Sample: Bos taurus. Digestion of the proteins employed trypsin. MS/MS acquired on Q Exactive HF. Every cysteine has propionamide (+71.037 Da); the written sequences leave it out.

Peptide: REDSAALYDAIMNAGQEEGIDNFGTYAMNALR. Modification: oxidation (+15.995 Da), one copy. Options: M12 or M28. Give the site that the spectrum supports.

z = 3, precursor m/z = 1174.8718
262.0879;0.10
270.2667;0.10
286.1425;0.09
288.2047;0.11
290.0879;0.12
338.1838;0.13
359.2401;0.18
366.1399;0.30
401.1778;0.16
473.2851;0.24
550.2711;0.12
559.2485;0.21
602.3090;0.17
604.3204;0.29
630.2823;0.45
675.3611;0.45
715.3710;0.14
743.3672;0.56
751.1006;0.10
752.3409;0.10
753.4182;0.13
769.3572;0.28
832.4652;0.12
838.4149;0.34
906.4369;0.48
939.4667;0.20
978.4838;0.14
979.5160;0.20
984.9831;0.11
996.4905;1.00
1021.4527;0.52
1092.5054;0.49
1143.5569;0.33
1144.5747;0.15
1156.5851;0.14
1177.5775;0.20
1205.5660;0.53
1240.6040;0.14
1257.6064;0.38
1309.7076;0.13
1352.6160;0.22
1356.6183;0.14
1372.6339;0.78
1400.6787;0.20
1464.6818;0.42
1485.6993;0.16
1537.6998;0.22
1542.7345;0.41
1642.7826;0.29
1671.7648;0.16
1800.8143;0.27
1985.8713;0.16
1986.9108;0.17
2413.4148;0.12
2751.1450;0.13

M12 is the site: REDSAALYDAIM(+15.99)NAGQEEGIDNFGTYAMNALR. For y_6 at 675.3611, y_9 at 996.4905 and y_12 at 1372.6339, M12 gives a match and placement on M28 gives none.

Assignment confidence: confident
Annotation:
mz,ion
288.2047,y_2 +LR
359.2401,y_3 +A
473.2851,y_4 +N
604.3204,y_5 +M
675.3611,y_6 +A
338.1838,y_6^2
838.4149,y_7 +Y
939.4667,y_8 +T
996.4905,y_9 +G
1143.5569,y_10 +F
1257.6064,y_11 +N
1372.6339,y_12 +D
1485.6993,y_13 +I
1542.7345,y_14 +G
1671.7648,y_15 +E
1800.8143,y_16 +E
1985.8713,y_18 +GQ
401.1778,b_3 +RED
559.2485,b_5 +SA
630.2823,b_6 +A
743.3672,b_7 +L
906.4369,b_8 +Y
1021.4527,b_9 +D
1092.5054,b_10 +A
1205.5660,b_11 +I
1352.6160,b_12 +M(+15.99)
1537.6998,b_14 +NA
769.3572,b_14^2
978.4838,y_9-H2O
715.3710,a_7
1177.5775,a_11
262.0879,int(M(+15.99)N)